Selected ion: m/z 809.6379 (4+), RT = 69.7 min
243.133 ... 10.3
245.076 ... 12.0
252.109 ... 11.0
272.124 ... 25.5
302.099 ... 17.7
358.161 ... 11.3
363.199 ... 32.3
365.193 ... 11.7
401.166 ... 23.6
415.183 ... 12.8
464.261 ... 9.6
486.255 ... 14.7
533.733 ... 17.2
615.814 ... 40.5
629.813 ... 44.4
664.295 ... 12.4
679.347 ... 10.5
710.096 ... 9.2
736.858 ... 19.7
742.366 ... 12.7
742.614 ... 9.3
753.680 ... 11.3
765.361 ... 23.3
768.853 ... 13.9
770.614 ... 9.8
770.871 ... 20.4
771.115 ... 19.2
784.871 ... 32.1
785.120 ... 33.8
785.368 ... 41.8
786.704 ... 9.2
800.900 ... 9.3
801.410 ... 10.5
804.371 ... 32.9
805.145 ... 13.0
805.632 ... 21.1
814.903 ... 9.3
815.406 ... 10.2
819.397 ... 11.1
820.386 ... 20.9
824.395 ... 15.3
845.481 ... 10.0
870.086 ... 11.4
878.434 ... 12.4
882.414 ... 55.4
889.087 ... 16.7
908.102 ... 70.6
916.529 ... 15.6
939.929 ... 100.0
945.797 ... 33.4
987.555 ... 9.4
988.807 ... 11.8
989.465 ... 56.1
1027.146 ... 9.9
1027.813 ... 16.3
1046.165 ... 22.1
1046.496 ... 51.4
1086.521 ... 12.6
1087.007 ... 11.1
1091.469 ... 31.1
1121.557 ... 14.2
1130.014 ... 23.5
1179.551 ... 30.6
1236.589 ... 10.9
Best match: VGDELGGHIVSGHVDGVAVIEEMRDEGDSTR - near certain
Mods: none; Calculated mass: 3234.5211 Da; Mass error: +0.4 ppm; Bond coverage: 19 of 30; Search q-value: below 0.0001; Organism: Paracoccus denitrificans; Neutral mass: 3234.522 Da; Order not fixed by the main ion series: S11-G12, G16-V17, V19-E22, M23-D25, E26-D28, S29-R31
Labelled peaks:
- internal EL, 243.133
- internal DE, 245.076
- internal GGH, 252.109
- b3, 272.124
- internal GDE, 302.099
- internal DEL, 358.161
- y3, 363.199
- internal LGGH, 365.193
- b4, 401.166
- internal GDEL, 415.183
- y9 2+, 533.733
- b13 2+, 629.813
- y6, 664.295
- b14 2+, 679.347
- b15 2+, 736.858
- y21 3+, 753.680
- b8, 765.361
- y13 2+, 768.853
- y29 4+, 770.614
- y29 4+ 13C, 770.871
- y30 4+, 784.871
- y30 4+ 13C, 785.120
- y30 4+ 13C2, 785.368
- y22 3+, 786.704
- y14 2+, 804.371
- precursor-H2O 4+, 805.145
- b17 2+, 814.903
- b17 2+ 13C, 815.406
- y23 3+, 824.395
- y24 3+, 870.086
- b9, 878.434
- y16 2+, 882.414
- y25 3+, 889.087
- y26 3+, 908.102
- y17 2+, 939.929
- y27 3+, 945.797
- y28 3+, 988.807
- y18 2+, 989.465
- y29 3+, 1027.146
- y30 3+, 1046.165
- y30 3+ 13C, 1046.496
- b12, 1121.557
- y21 2+, 1130.014
- y22 2+, 1179.551

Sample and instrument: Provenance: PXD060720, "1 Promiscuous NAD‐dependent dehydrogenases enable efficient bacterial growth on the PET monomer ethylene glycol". The sample is from Paracoccus denitrificans SD1. Sample details: material: cells. Protease used: trypsin. Mass spectrometer Orbitrap Exploris 480, fragmentation HCD.